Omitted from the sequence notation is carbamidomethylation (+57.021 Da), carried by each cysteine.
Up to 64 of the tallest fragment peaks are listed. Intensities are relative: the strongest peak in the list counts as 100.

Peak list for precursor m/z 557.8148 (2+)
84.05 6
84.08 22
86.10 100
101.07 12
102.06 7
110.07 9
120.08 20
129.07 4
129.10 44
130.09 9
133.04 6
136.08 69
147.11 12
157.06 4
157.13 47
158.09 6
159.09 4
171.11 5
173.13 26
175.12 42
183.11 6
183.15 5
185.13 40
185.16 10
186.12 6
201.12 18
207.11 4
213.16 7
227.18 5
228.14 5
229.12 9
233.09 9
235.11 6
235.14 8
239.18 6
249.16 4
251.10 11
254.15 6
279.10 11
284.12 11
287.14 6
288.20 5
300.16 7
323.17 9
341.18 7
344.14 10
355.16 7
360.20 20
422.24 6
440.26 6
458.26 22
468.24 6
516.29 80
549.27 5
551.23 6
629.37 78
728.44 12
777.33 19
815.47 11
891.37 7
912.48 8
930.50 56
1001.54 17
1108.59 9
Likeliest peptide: LAS(fo)SVLGVGQR (80%) / LASS(fo)VLGVGQR (5%)
From protein: Ribosomal protein L19 (SMACR_12706, A0A8S8ZZE1); Protein positions: 10-20; Taxon: Sordaria macrospora; Neutral mass: 1113.615 Da
Peak identities (best match):
immonium L/I: 86.10
y5: 516.29
y6: 629.37
y9: 930.50
a2: 157.13
y1: 175.12
b2: 185.13
y3: 360.20
y10: 1001.54
y7: 728.44
immonium Q: 101.07
y8: 815.47
int. VL-CO: 185.16
int. VL: 213.16
b3: 300.16
immonium Q-NH3: 84.05
b5-H2O: 468.24
y1-NH3: 158.09
int. LG: 171.11

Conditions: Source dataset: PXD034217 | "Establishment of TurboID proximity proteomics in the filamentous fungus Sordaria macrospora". In terms of species, the sample is from Sordaria macrospora. Sample details: material: mycelium; medium: Sordaria Westergaard's medium with 50 nM biotin and 40 mg/L arginine; time: 4 days growth; treatment: biotin boost 10 µM, 30 min; extract: biotin affinity purification (Strep-Tactin). The proteins underwent trypsin digestion. The spectra were recorded on Q Exactive HF. Fragments with a clear isotope pattern were recalculated as singly charged ions.